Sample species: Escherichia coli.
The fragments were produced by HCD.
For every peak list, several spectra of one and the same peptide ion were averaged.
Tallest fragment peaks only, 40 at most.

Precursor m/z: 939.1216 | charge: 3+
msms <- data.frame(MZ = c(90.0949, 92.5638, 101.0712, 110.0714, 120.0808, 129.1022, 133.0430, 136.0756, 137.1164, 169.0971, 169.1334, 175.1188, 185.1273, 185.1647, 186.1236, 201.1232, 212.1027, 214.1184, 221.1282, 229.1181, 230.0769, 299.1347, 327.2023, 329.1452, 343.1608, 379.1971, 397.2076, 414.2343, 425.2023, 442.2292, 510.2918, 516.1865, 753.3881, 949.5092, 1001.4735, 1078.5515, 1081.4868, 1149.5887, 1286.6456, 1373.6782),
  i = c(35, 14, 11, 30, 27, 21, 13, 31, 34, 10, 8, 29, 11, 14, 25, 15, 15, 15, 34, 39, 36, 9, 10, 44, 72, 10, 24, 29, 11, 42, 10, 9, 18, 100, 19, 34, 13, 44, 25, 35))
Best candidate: IDNVLVC[Carbamidomethyl]PNSNCISHAEPVSSSFAVR 90%
Explained intensity: 76%
Bond coverage: 12 of 25
Residues whose order the peaks leave open: I1-D2, L5-V6, P8-I13, P18-V19, S20-V25
Matched peaks: 110.0714 (imm(H)), 120.0808 (imm(F)), 133.0430 (imm(C(cam))), 175.1188 (y1), 186.1236 (int NV-CO), 201.1232 (a2), 212.1027 (int PN), 214.1184 (int NV), 229.1181 (b2), 230.0769 (int DN), 299.1347 (int PNS), 327.2023 (int NVL), 329.1452 (int DNV), 343.1608 (b3), 397.2076 (int AEPV), 414.2343 (a4), 425.2023 (b4-NH3), 442.2292 (b4), 516.1865 (int PNSNC), 753.3881 (y7), 949.5092 (y9), 1001.4735 (y19^2), 1078.5515 (y10), 1081.4868 (y20^2), 1149.5887 (y11), 1286.6456 (y12), 1373.6782 (y13)